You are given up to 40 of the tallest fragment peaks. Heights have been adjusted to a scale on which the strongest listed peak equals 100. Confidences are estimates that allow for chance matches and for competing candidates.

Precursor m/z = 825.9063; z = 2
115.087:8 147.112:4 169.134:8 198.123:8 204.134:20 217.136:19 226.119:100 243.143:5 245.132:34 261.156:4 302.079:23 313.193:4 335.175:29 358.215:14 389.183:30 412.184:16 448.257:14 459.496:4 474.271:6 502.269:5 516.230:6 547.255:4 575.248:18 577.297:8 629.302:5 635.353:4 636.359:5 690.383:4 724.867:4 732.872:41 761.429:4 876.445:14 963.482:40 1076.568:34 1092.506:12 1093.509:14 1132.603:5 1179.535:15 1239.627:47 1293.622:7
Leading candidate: DAPQYISDAIEIMGK
Certainty: confident
Chemical formula: C72H115N17O25S | Monoisotopic mass: 1649.7971 Da | Error: +0.6 ppm | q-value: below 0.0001 | Protein's organism: Liquorilactobacillus hordei | Neutral mass: 1649.798 Da | Stretches of unproven order: D1-A2, P3-Q4
Peaks accounted for: 147.112 y1+, 204.134 y2+, 335.175 y3+, 448.257 y4+, 577.297 y5+, 690.383 y6+, 761.429 y7+, 876.445 y8+, 963.482 y9+, 1076.568 y10+, 1239.627 y11+, 732.872 y13++, 412.184 b4+, 575.248 b5+, 198.123 int. PQ-CO, 217.136 int. IM-CO, 226.119 int. PQ, 245.132 int. IM, 389.183 int. PQY

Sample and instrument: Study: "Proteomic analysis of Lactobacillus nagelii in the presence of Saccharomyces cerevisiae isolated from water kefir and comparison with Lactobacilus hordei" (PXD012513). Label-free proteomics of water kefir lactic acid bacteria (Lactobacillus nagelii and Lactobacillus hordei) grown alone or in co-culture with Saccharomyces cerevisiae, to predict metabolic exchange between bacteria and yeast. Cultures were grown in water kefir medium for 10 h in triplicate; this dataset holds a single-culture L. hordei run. Experimental condition: organism: Liquorilactobacillus hordei; strain: TMW 1.1822; material: whole culture cells; treatment: none (single culture); time: 10 hour; medium: water kefir medium. For digestion, trypsin was used. MS/MS on Q Exactive HF, fragmentation by HCD.